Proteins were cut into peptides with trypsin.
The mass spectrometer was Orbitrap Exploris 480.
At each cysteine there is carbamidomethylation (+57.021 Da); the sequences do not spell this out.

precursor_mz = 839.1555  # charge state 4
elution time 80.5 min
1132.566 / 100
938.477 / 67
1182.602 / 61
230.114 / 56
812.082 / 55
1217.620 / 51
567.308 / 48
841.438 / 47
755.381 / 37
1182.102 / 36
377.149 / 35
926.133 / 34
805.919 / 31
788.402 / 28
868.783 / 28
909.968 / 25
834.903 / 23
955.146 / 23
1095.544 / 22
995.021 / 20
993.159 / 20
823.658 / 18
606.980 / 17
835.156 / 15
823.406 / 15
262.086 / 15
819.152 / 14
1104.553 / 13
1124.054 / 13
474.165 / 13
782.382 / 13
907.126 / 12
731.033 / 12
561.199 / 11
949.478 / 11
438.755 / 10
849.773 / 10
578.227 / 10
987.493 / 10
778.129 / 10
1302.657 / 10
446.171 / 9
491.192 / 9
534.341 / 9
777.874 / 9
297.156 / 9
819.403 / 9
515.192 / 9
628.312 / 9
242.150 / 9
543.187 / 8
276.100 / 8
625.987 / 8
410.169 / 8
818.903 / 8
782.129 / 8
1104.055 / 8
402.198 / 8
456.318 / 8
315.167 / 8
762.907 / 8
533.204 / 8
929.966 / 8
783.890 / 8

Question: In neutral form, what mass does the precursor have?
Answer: 3352.593 Da, from (m/z − 1.00728) × 4.

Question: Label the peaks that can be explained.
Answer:
534.341  y4
438.755  y7 2+
567.308  y9 2+
805.919  y13 2+
841.438  y14 2+
909.968  y15 2+
606.980  y15 3+
938.477  y16 2+
625.987  y16 3+
995.021  y17 2+
1104.055  y18 2+
1132.566  y19 2+
755.381  y19 3+
1182.102  y20 2+
788.402  y20 3+
1217.620  y21 2+
812.082  y21 3+
849.773  y22 3+
868.783  y23 3+
907.126  y24 3+
926.133  y25 3+
955.146  y26 3+
993.159  y27 3+
230.114  b3
377.149  b4
491.192  b5
578.227  b6
929.966  y16-NH3 2+
1095.544  y18-NH3 2+
1124.054  y19-NH3 2+
474.165  b5-NH3
561.199  b6-NH3
834.903  p-NH3 4+
242.150  int. GIA
262.086  int. M[Oxidation]N
276.100  int. GW[Dioxidation]
835.156  p-NH3 4+ 13C
1104.553  y18 2+ 13C
1182.602  y20 2+ 13C

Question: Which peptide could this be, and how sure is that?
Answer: TGAM[Oxidation]NSGDGIAVGW[Dioxidation]LGHASFKDQEGRELFVR
Probability: 0.90
Next best: -

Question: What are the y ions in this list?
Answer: y4, y7, y9, y13, y14, y15, y16, y17, y18, y19, y20, y21, y22, y23, y24, y25, y26 and y27.

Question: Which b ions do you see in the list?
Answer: b3, b4, b5 and b6.

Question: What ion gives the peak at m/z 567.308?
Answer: Peak at m/z 567.308, assigned y9 2+: the last 9 residues (QEGRELFVR), charge 2+.

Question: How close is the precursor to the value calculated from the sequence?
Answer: m/z calculated: 839.1546. Resulting error: +1.0 ppm.